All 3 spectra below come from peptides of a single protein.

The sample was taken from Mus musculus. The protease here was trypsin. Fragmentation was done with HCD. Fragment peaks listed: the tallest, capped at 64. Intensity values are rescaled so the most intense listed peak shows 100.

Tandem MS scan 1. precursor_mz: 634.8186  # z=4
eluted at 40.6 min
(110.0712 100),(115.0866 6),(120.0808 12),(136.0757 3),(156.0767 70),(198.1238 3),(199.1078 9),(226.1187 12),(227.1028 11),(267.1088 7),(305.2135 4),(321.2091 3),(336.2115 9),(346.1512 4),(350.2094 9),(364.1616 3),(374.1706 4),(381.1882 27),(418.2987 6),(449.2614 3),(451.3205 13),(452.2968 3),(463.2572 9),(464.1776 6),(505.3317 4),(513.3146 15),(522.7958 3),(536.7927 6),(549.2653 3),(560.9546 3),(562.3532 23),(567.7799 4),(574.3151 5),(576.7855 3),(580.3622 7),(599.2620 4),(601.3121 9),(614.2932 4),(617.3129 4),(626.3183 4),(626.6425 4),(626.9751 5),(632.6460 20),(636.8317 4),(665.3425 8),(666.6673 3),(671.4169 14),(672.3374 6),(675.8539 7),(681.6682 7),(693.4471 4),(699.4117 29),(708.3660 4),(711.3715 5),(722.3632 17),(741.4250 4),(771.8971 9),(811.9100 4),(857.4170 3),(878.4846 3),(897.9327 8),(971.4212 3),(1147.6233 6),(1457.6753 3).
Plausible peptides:
* [TMTpro]-LSGHPEFEAGNVHTDFIPQH: very strong
Assigned peaks: 156.0767 = y1 +H, 381.1882 = y3 +PQ, 857.4170 = y7, 418.2987 = b1 +[TMTpro]-L, 505.3317 = b2 +S, 562.3532 = b3 +G, 699.4117 = b4 +H, 350.2094 = b4++, 463.2572 = b6++ +PE, 536.7927 = b7++ +F, 601.3121 = b8++ +E, 636.8317 = b9++ +A, 665.3425 = b10++ +G, 722.3632 = b11++ +N, 771.8971 = b12++ +V, 632.6460 = b15+++ +HTD, 681.6682 = b16+++ +F, 267.1088 = y2-NH3, 364.1616 = y3-NH3, 671.4169 = a4, 198.1238 = internal-PQ-CO, 199.1078 = internal-PE-CO, 226.1187 = internal-PQ, 227.1028 = internal-PE, 374.1706 = internal-PEF, 110.0712 = imm(H), 120.0808 = imm(F), 305.2135 = cleaved tag

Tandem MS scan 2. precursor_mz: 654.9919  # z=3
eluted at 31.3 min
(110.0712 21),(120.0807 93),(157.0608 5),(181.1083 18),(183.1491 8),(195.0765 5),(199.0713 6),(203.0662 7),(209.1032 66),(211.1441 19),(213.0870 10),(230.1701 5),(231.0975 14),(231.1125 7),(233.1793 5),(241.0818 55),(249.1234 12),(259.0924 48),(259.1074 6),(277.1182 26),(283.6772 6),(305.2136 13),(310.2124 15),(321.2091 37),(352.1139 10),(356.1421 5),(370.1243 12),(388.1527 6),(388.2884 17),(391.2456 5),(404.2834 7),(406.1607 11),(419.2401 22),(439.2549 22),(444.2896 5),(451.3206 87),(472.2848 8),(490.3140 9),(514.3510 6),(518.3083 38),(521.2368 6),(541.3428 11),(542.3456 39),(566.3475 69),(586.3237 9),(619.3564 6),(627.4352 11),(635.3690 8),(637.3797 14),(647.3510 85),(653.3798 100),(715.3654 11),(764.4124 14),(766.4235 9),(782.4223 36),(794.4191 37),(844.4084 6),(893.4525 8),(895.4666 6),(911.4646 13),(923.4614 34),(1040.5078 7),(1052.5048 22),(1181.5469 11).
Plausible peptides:
* HAPLVEFEEEESDK[TMTpro]: very strong
Assigned peaks: 451.3206 = y1 +K[TMTpro], 566.3475 = y2 +D, 283.6772 = y2++, 653.3798 = y3 +S, 782.4223 = y4 +E, 911.4646 = y5 +E, 1040.5078 = y6 +E, 209.1032 = b2 +HA, 419.2401 = b4 +PL, 518.3083 = b5 +V, 647.3510 = b6 +E, 794.4191 = b7 +F, 923.4614 = b8 +E, 1052.5048 = b9 +E, 1181.5469 = b10 +E, 635.3690 = y3-H2O, 764.4124 = y4-H2O, 893.4525 = y5-H2O, 181.1083 = a2, 391.2456 = a4, 490.3140 = a5, 619.3564 = a6, 766.4235 = a7, 895.4666 = a8, 183.1491 = internal-PL-CO, 203.0662 = internal-SD, 211.1441 = internal-PL, 231.0975 = internal-EE-CO, 241.0818 = internal-EE-H2O, 249.1234 = internal-EF-CO, 259.0924 = internal-EE, 259.1074 = internal-EF-H2O, 277.1182 = internal-EF, 310.2124 = internal-PLV, 388.1527 = internal-EFE-H2O, 406.1607 = internal-EFE, 439.2549 = internal-PLVE, 586.3237 = internal-PLVEF, 715.3654 = internal-PLVEFE, 110.0712 = imm(H), 120.0807 = imm(F), 305.2136 = cleaved tag

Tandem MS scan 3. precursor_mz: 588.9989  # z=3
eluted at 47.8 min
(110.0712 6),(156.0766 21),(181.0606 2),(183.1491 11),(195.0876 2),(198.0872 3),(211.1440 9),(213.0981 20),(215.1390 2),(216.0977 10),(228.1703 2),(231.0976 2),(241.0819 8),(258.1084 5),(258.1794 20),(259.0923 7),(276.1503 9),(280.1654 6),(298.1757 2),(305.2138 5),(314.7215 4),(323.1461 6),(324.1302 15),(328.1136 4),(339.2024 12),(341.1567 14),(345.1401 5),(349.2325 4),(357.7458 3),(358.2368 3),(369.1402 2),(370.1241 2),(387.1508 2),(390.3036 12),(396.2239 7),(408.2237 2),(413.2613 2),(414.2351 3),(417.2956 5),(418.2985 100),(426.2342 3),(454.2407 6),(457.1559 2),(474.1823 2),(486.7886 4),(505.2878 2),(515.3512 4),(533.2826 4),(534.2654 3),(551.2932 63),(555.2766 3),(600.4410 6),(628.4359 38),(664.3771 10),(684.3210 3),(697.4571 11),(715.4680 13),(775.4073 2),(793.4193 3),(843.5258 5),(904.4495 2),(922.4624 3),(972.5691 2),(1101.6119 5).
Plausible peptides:
* [TMTpro]-IPLSQEEIPLQGH: very strong
Assigned peaks: 156.0766 = y1 +H, 213.0981 = y2 +G, 341.1567 = y3 +Q, 454.2407 = y4 +L, 551.2932 = y5 +P, 276.1503 = y5++, 664.3771 = y6 +I, 793.4193 = y7 +E, 922.4624 = y8 +E, 418.2985 = b1 +[TMTpro]-I, 515.3512 = b2 +P, 628.4359 = b3 +L, 715.4680 = b4 +S, 843.5258 = b5 +Q, 972.5691 = b6 +E, 1101.6119 = b7 +E, 195.0876 = y2-H2O, 323.1461 = y3-H2O, 324.1302 = y3-NH3, 534.2654 = y5-NH3, 775.4073 = y7-H2O, 904.4495 = y8-H2O, 697.4571 = b4-H2O, 390.3036 = a1, 600.4410 = a3, 183.1491 = internal-PL-CO, 198.0872 = internal-SQ-H2O, 211.1440 = internal-PL, 216.0977 = internal-SQ, 231.0976 = internal-EE-CO, 241.0819 = internal-EE-H2O, 258.1084 = internal-QE, 259.0923 = internal-EE, 280.1654 = internal-PLS-H2O, 298.1757 = internal-PLS, 339.2024 = internal-PLQ, 345.1401 = internal-SQE, 369.1402 = internal-QEE-H2O, 387.1508 = internal-QEE, 396.2239 = internal-PLQG, 426.2342 = internal-PLSQ, 474.1823 = internal-SQEE, 555.2766 = internal-PLSQE, 684.3210 = internal-PLSQEE, 110.0712 = imm(H), 305.2138 = cleaved tag

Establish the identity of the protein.
Methylcrotonoyl-CoA carboxylase subunit alpha, mitochondrial (Mccc1, Q99MR8).

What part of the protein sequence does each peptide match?
IPLSQEEIPLQGH (364-376), LSGHPEFEAGNVHTDFIPQH (469-488), HAPLVEFEEEESDK (704-717).

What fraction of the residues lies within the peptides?
47 out of 717 residues (7%).